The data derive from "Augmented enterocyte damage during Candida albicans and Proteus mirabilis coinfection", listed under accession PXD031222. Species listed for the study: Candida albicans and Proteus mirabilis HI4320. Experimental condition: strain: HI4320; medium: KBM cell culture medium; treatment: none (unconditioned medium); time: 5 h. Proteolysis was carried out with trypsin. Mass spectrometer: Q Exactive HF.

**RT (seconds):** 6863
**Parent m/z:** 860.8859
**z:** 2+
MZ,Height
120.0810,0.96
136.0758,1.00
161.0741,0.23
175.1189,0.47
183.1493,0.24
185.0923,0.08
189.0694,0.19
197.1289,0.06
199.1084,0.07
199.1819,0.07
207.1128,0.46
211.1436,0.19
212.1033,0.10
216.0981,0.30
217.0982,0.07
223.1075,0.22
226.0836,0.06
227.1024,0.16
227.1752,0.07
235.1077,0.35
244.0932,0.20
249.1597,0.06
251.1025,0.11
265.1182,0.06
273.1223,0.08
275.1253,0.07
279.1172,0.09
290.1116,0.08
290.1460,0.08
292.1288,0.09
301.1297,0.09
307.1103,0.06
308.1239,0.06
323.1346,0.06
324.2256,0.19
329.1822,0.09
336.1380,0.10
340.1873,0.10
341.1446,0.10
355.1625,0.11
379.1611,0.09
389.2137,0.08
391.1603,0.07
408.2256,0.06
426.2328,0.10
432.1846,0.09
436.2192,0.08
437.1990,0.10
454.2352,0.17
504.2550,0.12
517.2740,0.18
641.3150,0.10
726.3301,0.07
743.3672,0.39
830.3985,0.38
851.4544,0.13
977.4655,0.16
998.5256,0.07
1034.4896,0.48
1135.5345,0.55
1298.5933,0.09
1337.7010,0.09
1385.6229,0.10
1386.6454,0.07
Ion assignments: 136.08 -> immonium Y, 120.08 -> immonium F, 1135.53 -> y10, 1034.49 -> y9, 175.12 -> y1, 207.11 -> int FS-CO, 743.37 -> y6, 830.40 -> y7, 235.11 -> int FS, 161.07 -> a2, 223.11 -> int SY-CO, 189.07 -> b2, 517.27 -> y4, 227.10 -> int PE, 977.47 -> y8, 355.16 -> int PEQ, 251.10 -> int SY, 1385.62 -> y12, 336.14 -> b3, 1298.59 -> y11, 279.12 -> int MF, 292.13 -> int GFS, 273.12 -> y2-NH3, 290.15 -> y2, 185.09 -> int SP, 389.21 -> y3, 217.10 -> int FS-H2O, 199.11 -> int PE-CO, 265.12 -> int YT
Proposed peptide: GMFSYTGFSPEQVDR
Reliability: very strong, 99%
Error: +0.6 ppm | Matched intensity: 67% | Cleavages seen: 12 of 14 | From protein: Aminotransferase (tyrB, B4EYI8) | Location: 347-361 | Order not fixed by the main ion series: G1-M2, P10-E11